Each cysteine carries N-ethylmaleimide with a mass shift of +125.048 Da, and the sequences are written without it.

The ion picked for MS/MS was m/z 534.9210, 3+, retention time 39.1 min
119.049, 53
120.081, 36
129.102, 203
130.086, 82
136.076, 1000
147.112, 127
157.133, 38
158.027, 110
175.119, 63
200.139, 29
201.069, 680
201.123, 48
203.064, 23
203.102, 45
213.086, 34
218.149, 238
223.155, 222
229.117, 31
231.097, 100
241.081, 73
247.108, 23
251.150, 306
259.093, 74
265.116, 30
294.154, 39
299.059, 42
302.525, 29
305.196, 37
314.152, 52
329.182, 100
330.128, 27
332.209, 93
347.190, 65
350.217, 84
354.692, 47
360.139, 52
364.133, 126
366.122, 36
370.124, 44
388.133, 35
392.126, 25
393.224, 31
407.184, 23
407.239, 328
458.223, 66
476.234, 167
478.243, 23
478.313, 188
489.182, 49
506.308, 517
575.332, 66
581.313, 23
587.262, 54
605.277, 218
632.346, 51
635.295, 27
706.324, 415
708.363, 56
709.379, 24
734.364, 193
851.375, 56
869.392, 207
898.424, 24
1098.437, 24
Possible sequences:
1) HLVGVCYTEEEAK (0.99)
Mods: only the fixed ones | Formula: C70H107N17O24S | Theoretical neutral mass: 1601.7396 Da | Mass error: +1.0 ppm | Share of listed intensity explained: 77% | Bonds covered: 11 of 12 | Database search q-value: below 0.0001 | Protein: Cytochrome c-1 (Cyc1, D3ZFQ8) | Location: 135-147 | Order not fixed by the main ion series: H1-L2
Peak assignments:
| m/z | ion |
|---|---|
| 129.102 | y1-H2O |
| 130.086 | y1-NH3 |
| 136.076 | imm. Y |
| 147.112 | y1 |
| 200.139 | y2-H2O |
| 201.123 | y2-NH3 |
| 203.102 | int(TE-CO) |
| 213.086 | int(TE-H2O) |
| 218.149 | y2 |
| 223.155 | a2 |
| 231.097 | int(TE) |
| 241.081 | int(EE-H2O) |
| 247.108 | int(YT-H2O) |
| 251.150 | b2 |
| 259.093 | int(EE) |
| 265.116 | int(YT) |
| 329.182 | y3-H2O |
| 330.128 | int(EEA) |
| 332.209 | b3-H2O |
| 347.190 | y3 |
| 350.217 | b3 |
| 360.139 | int(TEE) |
| 364.133 | int(CY-CO) |
| 370.124 | int(EEE-H2O) |
| 388.133 | int(EEE) |
| 392.126 | int(CY) |
| 407.239 | b4 |
| 458.223 | y4-H2O |
| 476.234 | y4 |
| 478.313 | a5 |
| 489.182 | int(TEEE) |
| 506.308 | b5 |
| 587.262 | y5-H2O |
| 605.277 | y5 |
| 706.324 | y6 |
| 734.364 | b6 |
| 851.375 | y7-H2O |
| 869.392 | y7 |

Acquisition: The analysed material came from Rattus norvegicus. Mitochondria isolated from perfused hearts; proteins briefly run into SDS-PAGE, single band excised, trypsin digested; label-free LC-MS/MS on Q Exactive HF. Sample details: material: cardiac mitochondria; treatment: ex vivo ischemia-reperfusion; medium: hyperglycemic Krebs-Henseleit buffer. Digestion enzyme: trypsin. MS/MS acquired on Q Exactive HF.